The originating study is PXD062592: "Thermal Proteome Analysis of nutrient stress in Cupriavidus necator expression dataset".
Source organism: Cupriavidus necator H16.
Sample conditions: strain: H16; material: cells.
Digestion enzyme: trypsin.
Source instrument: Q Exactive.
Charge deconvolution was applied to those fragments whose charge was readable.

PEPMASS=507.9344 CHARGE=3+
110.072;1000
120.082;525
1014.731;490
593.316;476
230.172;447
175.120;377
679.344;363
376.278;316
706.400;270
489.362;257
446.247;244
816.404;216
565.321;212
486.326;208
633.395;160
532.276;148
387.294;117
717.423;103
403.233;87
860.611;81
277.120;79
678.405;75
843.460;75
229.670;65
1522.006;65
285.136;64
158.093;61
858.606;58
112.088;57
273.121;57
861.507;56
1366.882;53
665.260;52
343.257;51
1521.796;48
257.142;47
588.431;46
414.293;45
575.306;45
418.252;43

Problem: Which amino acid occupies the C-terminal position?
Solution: Arginine (R).

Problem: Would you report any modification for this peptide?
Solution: Modified: yes (a TMT 6/10/11-plex tag on the N-terminus).

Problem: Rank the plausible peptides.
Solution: (+229.16)-ESFIHFEIDR (99%)

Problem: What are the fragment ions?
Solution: imm. H at 110.072 | imm. F at 120.082 | b_3 at 593.316 | whole tag at 230.172 | y_1 at 175.120 | y_5 at 679.344 | b_4 at 706.400 | b_2 at 446.247 | y_6 at 816.404 | a_3 at 565.321 | y_4 at 532.276 | y_3 at 403.233 | internal FE at 277.120 | a_4 at 678.405 | b_5 at 843.460 | internal HF at 285.136 | y_1-NH3 at 158.093 | imm. R-NH3 at 112.088 | y_2-NH3 at 273.121 | precursor at 1521.796 | internal HF-CO at 257.142 | b_3-H2O at 575.306 | a_2 at 418.252

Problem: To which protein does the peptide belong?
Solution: NAD-glutamate dehydrogenase (gudB, Q0KBX7), residues 157 to 166.

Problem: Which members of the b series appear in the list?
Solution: b2, b3, b4 and b5.

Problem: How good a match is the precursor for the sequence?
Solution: Referenced to the computed m/z of 507.9348, the error is -0.8 ppm.

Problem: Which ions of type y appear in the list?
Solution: y1, y3, y4, y5 and y6.